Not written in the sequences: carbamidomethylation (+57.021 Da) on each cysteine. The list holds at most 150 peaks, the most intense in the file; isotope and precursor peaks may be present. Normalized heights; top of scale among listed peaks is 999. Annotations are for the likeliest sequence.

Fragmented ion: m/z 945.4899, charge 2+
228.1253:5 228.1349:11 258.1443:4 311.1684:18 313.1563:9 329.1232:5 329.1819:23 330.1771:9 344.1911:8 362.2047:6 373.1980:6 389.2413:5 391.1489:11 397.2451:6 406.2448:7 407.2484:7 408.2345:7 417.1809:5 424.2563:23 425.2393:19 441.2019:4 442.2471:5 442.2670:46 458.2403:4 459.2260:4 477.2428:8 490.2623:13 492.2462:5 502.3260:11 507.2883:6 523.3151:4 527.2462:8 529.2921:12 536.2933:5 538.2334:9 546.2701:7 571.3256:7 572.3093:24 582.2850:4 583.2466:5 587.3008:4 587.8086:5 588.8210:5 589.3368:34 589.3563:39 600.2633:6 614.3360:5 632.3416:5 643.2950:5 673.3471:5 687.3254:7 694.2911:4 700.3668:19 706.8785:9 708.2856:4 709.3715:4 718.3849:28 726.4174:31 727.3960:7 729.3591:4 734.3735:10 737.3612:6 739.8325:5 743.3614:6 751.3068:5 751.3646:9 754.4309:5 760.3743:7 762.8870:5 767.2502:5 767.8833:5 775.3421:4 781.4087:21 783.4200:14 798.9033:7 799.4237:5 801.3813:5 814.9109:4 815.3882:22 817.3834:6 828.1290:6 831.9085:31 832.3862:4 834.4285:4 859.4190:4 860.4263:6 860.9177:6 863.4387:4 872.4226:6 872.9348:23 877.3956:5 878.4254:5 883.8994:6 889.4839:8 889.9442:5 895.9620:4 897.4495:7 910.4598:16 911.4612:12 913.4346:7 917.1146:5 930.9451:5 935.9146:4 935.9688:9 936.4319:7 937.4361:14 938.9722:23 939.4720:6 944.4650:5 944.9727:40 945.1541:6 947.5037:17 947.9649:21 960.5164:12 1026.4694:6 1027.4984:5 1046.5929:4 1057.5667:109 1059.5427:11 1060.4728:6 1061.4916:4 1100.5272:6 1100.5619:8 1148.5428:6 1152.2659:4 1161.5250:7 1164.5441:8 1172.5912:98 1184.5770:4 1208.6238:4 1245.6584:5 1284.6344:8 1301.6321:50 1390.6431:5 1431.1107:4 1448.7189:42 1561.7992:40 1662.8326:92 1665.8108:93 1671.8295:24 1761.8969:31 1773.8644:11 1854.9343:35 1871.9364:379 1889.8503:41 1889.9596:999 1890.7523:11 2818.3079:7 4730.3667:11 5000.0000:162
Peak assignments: 228.1349 b2, 258.1443 y2-H2O, 311.1684 b3-H2O, 329.1819 b3, 389.2413 y3, 424.2563 b4-H2O, 425.2393 b4-NH3, 442.2670 b4, 502.3260 y4, 529.2921 y9 2+, 571.3256 b5-H2O, 572.3093 b5-NH3, 589.3368 b5, 589.3563 y5, 700.3668 b6-H2O, 718.3849 b6, 726.4174 y6, 751.3646 b13 2+, 781.4087 y13 2+, 798.9033 b14-H2O 2+, 815.3882 b7-H2O, 831.9085 y14 2+, 863.4387 b15-H2O 2+, 872.4226 b15 2+, 872.9348 y15-NH3 2+, 889.4839 y7, 913.4346 b8-NH3, 960.5164 y8, 1057.5667 y9, 1164.5441 b10, 1172.5912 y10, 1284.6344 y11-NH3, 1301.6321 b11, 1448.7189 y12, 1561.7992 y13, 1662.8326 y14, 1761.8969 y15, 1889.9596 parent
Assignment: QVTLFEDPAYHSLIEK
Conf.: 99%
Calculated mass: 1888.9571 Da; Precursor mass error: +4.3 ppm; Share of listed intensity explained: 57%; Cleavages seen: 14 of 15; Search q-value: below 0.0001; Stretches of unproven order: I14-E15

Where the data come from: Material from Adineta vaga was analysed. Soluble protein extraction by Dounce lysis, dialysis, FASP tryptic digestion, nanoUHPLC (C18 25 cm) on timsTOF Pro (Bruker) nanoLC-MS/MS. Experimental condition: material: whole animal soluble protein extract. Proteolysis was carried out with trypsin. The peptides were measured on timsTOF Pro.